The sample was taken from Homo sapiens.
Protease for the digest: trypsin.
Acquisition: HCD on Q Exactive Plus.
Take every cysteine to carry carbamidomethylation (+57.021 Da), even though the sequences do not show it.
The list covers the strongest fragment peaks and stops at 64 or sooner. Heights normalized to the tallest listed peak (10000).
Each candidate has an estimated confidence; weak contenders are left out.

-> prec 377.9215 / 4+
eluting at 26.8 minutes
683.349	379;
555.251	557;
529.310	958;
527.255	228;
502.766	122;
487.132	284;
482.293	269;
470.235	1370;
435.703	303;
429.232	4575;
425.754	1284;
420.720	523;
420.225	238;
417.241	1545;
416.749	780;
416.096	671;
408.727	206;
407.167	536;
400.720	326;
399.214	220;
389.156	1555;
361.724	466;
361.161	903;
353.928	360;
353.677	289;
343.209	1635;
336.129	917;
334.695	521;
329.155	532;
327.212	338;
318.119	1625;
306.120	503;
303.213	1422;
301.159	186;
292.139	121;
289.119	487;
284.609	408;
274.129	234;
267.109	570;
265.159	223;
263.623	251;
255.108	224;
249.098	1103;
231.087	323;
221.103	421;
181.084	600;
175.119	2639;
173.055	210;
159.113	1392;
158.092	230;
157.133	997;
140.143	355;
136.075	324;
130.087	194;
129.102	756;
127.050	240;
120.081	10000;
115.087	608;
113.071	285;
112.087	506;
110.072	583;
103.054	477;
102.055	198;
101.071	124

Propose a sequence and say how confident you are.
EHS(ph)AFGDRPEKR - 99%

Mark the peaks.
120.081  immonium F
429.232  y7++
175.119  y1
343.209  y5++
303.213  y2
249.098  b2-H2O
529.310  y4
336.129  b3-H3PO4
416.096  b3-H2O
110.072  immonium H
267.109  b2
407.167  b4-H3PO4
329.155  internal GDR
420.720  y7-NH3++
334.695  y5-NH3++
112.087  immonium R-NH3
400.720  y6++
487.132  b4-H2O
420.225  y7-H2O++
158.092  y1-NH3
265.159  y4++
173.055  internal GD
102.055  a1
502.766  y8++

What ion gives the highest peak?
m/z 120.081 represents immonium F, namely the immonium ion of phenylalanine.